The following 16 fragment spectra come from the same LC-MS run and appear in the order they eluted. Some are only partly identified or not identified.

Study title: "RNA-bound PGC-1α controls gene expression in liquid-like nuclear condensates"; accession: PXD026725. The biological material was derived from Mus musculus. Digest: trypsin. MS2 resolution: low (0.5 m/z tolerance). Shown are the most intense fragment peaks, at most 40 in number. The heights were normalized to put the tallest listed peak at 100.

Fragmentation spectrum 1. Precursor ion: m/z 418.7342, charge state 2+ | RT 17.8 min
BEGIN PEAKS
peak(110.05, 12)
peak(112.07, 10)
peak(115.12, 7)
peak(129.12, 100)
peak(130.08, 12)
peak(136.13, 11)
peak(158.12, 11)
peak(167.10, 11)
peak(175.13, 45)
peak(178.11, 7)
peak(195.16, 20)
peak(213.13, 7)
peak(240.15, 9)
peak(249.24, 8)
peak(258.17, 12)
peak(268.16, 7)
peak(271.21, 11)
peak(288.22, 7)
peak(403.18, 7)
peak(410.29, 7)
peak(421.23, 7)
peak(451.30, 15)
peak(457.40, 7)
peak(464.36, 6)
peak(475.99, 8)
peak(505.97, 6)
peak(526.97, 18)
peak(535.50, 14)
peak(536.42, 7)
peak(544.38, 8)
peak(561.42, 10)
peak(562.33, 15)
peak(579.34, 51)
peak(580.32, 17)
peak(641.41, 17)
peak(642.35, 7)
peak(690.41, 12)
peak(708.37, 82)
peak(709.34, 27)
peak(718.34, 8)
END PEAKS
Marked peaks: none
Best match: not identified
Precursor neutral mass: 835.454 Da

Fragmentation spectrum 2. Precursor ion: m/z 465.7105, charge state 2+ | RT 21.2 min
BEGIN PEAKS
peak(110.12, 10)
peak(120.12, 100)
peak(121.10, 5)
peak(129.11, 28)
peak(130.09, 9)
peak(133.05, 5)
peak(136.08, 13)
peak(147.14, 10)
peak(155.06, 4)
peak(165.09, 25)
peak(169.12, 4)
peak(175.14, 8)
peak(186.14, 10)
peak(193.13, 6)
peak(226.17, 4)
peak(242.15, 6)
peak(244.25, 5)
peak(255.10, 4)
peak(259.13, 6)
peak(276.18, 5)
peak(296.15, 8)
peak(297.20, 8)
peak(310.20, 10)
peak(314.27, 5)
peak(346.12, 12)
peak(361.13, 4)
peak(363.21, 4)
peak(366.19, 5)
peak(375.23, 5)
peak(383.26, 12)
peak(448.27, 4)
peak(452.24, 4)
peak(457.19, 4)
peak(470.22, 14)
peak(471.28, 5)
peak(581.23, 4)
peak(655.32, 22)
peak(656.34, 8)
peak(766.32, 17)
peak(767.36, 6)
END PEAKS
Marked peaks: y1-H2O (129.11) | y5 (655.32) | b6-H2O or y6-NH3 (766.32) | y3 (470.22) | imm Y (136.08) | y2 (310.20) | y1 (147.14) | y5 isotope (656.34) | b2-NH3 (259.13) | b2 (276.18) | y3 isotope (471.28) | y3-H2O (452.24) | y4-NH3 (581.23)
Best match: FQGQC[+57.0215]YK
Match probability: 65%
Lower-ranked matches: anything else, 35%
Precursor neutral mass: 929.406 Da

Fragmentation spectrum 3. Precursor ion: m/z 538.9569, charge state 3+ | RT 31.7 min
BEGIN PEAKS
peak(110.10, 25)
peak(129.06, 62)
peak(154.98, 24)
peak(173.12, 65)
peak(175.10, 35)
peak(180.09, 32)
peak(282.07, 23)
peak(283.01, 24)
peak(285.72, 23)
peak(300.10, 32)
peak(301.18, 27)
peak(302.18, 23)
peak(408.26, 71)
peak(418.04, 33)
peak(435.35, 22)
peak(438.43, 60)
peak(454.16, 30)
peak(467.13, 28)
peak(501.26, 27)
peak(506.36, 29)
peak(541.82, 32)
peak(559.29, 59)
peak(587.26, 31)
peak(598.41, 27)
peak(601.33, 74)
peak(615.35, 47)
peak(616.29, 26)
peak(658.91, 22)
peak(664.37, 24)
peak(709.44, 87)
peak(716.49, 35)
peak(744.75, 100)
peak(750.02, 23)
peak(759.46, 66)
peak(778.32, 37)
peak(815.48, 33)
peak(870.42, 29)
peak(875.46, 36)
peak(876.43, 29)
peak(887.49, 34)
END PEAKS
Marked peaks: y6 (759.46) | y4 (559.29) | b6 (615.35) | y1 (175.10) | y7 (887.49) | y7-NH3 (870.42) | y8²⁺ (501.26) | y7-H2O²⁺ (435.35)
Best match: ASKEQALQSLQQQR
Match probability: 90%
Bond coverage: 5 of 13 | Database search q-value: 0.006 | Species: Mus musculus | Precursor neutral mass: 1613.849 Da

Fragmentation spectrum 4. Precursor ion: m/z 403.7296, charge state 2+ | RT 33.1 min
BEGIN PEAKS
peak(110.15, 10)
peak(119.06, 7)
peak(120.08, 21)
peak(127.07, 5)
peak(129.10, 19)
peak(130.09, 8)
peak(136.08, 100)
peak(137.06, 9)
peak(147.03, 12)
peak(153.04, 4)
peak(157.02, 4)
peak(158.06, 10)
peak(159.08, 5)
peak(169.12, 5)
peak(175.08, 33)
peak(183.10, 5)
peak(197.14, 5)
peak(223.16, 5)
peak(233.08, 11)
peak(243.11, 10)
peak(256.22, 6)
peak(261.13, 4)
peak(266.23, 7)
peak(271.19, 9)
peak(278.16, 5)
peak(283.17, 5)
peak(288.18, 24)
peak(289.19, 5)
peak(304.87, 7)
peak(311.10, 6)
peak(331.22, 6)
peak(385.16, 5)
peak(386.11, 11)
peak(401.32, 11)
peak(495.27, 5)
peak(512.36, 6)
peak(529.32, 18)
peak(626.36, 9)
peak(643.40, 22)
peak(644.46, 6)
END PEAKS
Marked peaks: none
Best match: not identified
Precursor neutral mass: 805.445 Da

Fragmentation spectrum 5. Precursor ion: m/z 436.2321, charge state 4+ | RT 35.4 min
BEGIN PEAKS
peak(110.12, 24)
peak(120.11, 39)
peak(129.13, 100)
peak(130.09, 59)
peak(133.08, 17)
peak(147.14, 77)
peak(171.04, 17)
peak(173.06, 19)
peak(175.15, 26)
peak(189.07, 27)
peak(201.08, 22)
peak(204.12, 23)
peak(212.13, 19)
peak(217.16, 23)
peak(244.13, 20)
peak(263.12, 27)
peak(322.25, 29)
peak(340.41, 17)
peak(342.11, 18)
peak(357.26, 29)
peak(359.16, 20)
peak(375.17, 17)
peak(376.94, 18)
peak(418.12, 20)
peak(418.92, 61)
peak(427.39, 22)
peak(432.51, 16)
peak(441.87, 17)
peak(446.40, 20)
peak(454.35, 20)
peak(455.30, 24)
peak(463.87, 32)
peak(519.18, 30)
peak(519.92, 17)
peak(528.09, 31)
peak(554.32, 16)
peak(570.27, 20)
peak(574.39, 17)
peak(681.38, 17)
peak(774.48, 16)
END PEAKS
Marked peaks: none
Best match: unassigned
Precursor neutral mass: 1740.899 Da

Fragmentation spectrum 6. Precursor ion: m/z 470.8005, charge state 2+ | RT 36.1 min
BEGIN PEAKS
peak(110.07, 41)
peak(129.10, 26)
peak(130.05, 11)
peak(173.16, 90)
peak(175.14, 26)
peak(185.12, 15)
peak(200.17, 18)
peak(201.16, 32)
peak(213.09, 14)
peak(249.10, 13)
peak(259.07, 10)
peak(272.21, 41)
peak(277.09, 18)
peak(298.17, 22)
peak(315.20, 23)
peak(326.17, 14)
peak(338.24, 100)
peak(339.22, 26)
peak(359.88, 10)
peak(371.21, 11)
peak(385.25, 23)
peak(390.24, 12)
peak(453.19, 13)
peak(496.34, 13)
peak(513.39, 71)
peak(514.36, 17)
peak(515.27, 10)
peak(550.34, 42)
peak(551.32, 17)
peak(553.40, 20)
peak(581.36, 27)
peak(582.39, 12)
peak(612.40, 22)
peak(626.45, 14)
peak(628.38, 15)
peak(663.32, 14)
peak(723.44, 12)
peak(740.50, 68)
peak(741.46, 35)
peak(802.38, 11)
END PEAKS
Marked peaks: a2 (173.16) | y4 (513.39) | y6 (740.50) | y2 or a3 (272.21) | y6 isotope (741.46) | b2 (201.16) | y1 (175.14) | y4 isotope (514.36) | y4-NH3 (496.34) | y6-NH3 (723.44)
Best match: TVVQLKPR
Match probability: 60%
Lower-ranked matches: anything else, 40%
Precursor neutral mass: 939.586 Da

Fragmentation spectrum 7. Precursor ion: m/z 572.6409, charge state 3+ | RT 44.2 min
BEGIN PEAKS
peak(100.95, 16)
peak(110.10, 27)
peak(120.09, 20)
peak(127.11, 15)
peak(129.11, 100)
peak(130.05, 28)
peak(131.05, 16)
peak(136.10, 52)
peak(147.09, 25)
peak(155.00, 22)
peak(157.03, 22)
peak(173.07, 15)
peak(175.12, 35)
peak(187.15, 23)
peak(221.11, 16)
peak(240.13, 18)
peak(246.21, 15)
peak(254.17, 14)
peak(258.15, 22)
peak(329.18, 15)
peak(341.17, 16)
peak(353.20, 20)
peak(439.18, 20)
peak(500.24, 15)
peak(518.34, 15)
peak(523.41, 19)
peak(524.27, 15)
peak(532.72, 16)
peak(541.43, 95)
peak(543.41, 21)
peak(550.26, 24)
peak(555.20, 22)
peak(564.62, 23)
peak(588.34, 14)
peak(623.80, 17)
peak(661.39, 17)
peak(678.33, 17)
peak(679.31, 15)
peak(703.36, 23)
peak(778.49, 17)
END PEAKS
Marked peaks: none
Best match: no reliable match
Precursor neutral mass: 1714.901 Da

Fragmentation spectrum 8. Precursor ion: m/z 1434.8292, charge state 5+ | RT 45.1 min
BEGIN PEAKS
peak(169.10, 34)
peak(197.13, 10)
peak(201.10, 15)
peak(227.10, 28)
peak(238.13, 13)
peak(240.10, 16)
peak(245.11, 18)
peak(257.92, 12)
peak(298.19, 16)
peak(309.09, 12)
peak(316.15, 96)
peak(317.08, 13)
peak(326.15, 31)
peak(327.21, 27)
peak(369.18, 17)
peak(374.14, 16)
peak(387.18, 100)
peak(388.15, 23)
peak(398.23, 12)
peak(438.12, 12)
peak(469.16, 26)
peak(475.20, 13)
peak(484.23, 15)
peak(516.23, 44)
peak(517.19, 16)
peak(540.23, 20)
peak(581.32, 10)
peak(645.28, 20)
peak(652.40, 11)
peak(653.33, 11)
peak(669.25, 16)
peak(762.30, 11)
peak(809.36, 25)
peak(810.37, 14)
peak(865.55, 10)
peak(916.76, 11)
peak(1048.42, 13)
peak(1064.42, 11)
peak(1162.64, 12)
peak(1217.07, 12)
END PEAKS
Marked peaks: none
Best match: unidentified
Precursor neutral mass: 7169.110 Da

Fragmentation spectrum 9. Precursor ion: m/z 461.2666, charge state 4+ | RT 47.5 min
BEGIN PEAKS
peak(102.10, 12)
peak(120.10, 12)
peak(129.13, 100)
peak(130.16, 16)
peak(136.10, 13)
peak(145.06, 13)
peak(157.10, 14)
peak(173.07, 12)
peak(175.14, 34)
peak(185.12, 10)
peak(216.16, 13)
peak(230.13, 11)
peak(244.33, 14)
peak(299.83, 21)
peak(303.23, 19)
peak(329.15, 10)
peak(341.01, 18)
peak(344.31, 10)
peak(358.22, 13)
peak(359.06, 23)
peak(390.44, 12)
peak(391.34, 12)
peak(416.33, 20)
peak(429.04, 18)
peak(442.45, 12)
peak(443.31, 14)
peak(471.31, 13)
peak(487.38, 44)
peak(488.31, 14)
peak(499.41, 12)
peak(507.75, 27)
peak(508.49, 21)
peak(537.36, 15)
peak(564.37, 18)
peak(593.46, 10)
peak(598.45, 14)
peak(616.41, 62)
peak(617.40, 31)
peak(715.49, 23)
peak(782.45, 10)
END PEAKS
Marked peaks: none
Best match: unknown
Precursor neutral mass: 1841.037 Da

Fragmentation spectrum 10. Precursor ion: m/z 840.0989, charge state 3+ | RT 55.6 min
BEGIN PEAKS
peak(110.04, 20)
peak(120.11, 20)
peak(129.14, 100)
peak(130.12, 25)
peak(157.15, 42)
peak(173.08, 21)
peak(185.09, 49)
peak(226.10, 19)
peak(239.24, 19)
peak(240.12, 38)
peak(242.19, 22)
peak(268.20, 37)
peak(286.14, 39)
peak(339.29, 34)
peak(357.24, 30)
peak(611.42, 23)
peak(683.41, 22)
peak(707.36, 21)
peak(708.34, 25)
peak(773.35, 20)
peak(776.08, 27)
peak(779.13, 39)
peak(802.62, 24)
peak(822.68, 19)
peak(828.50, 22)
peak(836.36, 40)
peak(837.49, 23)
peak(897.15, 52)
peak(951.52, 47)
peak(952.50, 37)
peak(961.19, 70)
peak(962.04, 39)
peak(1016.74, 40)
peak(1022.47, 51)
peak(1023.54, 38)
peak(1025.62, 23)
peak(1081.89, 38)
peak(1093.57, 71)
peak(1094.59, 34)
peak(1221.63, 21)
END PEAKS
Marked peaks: none
Best match: unassigned
Precursor neutral mass: 2517.275 Da

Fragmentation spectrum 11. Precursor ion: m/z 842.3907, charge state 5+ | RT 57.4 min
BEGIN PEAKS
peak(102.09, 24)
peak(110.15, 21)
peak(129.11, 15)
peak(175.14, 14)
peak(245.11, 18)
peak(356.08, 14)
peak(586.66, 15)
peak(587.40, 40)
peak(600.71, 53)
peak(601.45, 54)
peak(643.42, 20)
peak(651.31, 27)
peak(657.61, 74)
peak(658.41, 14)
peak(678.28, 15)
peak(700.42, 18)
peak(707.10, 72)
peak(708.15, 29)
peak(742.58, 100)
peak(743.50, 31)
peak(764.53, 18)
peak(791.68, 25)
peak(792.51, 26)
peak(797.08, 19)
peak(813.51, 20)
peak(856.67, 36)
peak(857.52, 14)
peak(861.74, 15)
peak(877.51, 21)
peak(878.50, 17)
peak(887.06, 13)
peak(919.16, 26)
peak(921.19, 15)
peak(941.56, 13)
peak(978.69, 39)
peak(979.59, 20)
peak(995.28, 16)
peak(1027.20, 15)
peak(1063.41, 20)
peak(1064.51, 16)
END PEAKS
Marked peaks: none
Best match: unidentified
Precursor neutral mass: 4206.917 Da

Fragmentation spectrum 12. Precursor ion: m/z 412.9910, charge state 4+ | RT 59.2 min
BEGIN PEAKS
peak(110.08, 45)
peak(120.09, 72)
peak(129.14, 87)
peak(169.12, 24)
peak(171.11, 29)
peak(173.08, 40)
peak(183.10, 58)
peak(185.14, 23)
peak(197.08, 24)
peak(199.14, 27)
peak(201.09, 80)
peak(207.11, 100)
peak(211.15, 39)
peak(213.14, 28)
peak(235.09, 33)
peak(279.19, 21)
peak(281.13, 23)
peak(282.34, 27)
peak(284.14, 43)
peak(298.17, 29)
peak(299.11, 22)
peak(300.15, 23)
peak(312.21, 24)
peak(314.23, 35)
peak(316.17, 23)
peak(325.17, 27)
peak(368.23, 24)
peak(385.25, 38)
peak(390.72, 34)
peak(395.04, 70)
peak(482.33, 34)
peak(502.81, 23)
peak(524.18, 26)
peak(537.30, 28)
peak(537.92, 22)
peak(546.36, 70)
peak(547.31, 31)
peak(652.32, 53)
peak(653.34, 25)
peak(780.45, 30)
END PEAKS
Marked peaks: none
Best match: none found
Precursor neutral mass: 1647.935 Da

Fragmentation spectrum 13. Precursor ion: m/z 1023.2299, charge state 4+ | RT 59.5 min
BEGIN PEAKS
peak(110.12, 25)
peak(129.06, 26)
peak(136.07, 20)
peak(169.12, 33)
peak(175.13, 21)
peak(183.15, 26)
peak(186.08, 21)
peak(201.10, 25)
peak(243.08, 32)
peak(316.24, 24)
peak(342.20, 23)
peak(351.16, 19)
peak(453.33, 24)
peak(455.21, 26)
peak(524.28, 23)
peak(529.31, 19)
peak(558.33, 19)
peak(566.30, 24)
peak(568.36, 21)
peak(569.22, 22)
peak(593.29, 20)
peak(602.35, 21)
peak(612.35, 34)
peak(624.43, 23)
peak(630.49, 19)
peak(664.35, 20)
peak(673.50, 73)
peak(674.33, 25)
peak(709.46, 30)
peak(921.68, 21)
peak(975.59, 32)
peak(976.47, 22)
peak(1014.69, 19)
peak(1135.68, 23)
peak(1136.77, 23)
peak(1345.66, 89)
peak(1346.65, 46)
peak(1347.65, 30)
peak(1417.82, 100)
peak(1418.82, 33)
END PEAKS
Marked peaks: y10 (1345.66) | y10²⁺ (673.50) | y10 isotope (1346.65) | y7 (975.59) | imm H (110.12) | b5-H2O (453.33) | y8 (1135.68) | b6-H2O (524.28) | y7 isotope (976.47) | y8²⁺ (568.36) | y1 (175.13)
Best match: EVGGQATGSTGGLEPVHPASLPDSSLAASAPLC[+57.0215]C[+57.0215]TLC[+57.0215]HER
Match probability: 60%
Lower-ranked matches: anything else, 40%
Precursor neutral mass: 4088.890 Da

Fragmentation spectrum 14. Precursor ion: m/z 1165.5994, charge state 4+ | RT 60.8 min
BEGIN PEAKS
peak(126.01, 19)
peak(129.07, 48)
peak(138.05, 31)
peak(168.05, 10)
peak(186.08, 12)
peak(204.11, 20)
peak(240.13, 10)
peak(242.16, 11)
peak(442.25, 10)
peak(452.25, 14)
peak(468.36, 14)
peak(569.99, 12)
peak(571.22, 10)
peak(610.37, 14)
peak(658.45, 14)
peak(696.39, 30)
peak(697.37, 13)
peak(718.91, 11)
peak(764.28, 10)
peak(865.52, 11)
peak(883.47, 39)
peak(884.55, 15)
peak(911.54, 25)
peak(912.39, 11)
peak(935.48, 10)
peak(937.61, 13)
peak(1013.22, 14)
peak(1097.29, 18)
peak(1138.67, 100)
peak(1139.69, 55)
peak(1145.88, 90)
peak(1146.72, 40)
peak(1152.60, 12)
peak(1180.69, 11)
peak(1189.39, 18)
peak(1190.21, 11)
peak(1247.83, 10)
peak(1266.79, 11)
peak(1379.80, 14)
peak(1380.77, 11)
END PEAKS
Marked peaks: none
Best match: not identified
Precursor neutral mass: 4658.368 Da

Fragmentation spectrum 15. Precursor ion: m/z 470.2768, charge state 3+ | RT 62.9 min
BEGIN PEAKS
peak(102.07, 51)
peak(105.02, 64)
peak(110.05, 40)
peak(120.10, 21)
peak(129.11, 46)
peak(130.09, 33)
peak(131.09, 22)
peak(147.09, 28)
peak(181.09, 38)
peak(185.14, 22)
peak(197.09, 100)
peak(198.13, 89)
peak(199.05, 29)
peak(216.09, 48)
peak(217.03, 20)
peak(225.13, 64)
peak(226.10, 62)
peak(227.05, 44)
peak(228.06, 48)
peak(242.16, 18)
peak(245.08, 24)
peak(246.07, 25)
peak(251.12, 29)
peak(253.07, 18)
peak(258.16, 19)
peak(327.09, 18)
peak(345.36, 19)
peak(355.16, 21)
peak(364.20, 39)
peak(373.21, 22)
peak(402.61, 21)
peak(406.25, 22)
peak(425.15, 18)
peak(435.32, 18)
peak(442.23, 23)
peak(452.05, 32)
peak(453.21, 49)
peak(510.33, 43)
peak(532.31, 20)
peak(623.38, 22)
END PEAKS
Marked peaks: b2 (216.09) | y1-H2O (129.11) | y4 (510.33) | imm H (110.05) | y1 (147.09) | y3 (373.21) | y5 (623.38) | y2-H2O (242.16)
Best match: SQLQDTLIHLIK
Match probability: 98%
Bond coverage: 5 of 11 | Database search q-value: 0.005 | Species: Mus musculus | Precursor neutral mass: 1407.809 Da

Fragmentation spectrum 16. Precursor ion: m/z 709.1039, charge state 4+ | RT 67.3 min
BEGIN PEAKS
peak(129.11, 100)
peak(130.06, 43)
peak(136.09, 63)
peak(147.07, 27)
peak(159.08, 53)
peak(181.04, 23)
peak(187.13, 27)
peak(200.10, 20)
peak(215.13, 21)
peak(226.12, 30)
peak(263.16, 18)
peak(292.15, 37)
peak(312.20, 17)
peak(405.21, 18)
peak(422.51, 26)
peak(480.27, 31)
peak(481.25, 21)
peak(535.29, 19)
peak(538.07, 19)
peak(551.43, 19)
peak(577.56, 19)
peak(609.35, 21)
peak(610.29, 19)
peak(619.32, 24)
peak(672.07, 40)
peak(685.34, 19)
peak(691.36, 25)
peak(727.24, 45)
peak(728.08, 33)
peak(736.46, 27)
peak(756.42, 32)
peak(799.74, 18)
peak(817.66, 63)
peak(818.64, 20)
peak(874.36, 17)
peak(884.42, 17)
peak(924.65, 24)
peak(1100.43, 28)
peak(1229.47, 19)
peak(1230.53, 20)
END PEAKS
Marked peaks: none
Best match: unassigned
Precursor neutral mass: 2832.386 Da